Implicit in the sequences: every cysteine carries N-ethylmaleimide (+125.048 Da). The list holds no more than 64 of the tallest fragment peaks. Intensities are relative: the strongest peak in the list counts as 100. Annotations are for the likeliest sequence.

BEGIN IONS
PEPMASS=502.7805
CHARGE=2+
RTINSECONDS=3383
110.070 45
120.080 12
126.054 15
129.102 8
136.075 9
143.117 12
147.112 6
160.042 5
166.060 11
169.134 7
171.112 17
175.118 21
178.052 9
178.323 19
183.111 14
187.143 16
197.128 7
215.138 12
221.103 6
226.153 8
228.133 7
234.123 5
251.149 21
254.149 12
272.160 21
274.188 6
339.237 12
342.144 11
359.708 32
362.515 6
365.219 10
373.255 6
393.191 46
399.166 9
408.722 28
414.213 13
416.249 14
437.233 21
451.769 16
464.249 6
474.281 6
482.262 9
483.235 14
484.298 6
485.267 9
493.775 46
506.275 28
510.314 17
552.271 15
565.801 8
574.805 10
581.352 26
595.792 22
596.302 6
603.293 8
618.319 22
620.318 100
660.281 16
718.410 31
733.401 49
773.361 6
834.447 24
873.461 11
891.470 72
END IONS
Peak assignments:
143.117: a(2)
171.112: b(2)
175.118: y(1)
187.143: internal TL-CO
197.128: internal TL-H2O
215.138: internal TL
228.133: internal LN
254.149: b(3)-H2O
272.160: b(3)
393.191: y(3)
408.722: y(7)-H2O++
437.233: y(8)-H2O++
482.262: b(5)-NH3
493.775: prec-H2O++
506.275: y(4)
603.293: y(5)-NH3
620.318: y(5)
733.401: y(6)
834.447: y(7)
873.461: y(8)-H2O
891.470: y(8)
Best match: LGTLNLSMR (99%)
Mods: none | Chemical formula: C42H77N13O13S | Theoretical neutral mass: 1003.5485 Da | Explained intensity: 51% | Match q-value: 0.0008

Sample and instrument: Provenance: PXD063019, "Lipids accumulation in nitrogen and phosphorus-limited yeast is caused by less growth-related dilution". The study covers Yarrowia lipolytica and Rhodotorula toruloides. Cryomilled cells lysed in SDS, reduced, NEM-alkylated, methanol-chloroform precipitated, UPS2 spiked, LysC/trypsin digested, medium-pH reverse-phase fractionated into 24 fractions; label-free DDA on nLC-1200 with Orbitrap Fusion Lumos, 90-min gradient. Experimental condition: strain: IFO0880; material: cells; method: label-free data-dependent acquisition, Orbitrap Fusion Lumos. The protein sample was treated with trypsin for digestion. Frag. method: HCD.